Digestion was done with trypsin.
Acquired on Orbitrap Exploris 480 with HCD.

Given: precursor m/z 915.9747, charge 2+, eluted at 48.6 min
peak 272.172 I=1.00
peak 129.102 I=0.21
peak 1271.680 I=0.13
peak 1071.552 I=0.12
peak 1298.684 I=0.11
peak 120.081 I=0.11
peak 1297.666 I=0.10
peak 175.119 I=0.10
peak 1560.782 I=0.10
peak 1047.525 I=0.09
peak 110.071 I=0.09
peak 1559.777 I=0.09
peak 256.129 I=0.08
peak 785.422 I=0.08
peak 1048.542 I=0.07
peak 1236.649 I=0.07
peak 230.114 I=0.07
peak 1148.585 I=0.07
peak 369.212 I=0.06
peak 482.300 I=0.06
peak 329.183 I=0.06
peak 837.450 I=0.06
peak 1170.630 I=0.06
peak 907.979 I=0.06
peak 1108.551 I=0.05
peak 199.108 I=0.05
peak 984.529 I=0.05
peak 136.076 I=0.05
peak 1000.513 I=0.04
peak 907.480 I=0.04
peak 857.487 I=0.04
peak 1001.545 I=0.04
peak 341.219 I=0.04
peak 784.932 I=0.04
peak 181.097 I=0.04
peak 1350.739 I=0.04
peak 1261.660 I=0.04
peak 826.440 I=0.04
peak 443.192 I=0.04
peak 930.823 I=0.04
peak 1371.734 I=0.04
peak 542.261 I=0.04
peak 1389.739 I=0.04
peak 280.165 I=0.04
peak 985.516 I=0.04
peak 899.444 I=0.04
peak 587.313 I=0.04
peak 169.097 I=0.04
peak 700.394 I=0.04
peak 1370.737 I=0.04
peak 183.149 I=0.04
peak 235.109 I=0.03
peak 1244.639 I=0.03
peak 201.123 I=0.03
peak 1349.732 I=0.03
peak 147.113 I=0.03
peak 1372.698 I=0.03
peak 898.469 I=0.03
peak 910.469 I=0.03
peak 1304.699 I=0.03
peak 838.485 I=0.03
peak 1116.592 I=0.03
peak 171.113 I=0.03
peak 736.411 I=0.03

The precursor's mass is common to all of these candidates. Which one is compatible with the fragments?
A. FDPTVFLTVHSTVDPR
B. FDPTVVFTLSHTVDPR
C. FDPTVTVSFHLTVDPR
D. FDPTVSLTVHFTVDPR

Option C. For the b and y ions, the match counts are 10 for A, 9 for B, 14 for C and 10 for D.

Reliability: very strong
Labelled peaks: 110.071: immonium H | 120.081: immonium F | 171.113: internal-PT-CO | 175.119: y1 | 181.097: internal-PT-H2O | 199.108: internal-PT | 201.123: internal-TV | 235.109: a2 | 272.172: y2 | 443.192: b4-H2O | 542.261: b5-H2O | 587.313: y5 | 700.394: y6 | 736.411: y13++ | 784.932: y14++ | 837.450: y7 | 984.529: y8 | 1071.552: y9 | 1170.630: y10 | 1244.639: b11 | 1271.680: y11 | 1370.737: y12 | 1371.734: y12 M+1 | 1559.777: b14 | 1560.782: b14 M+1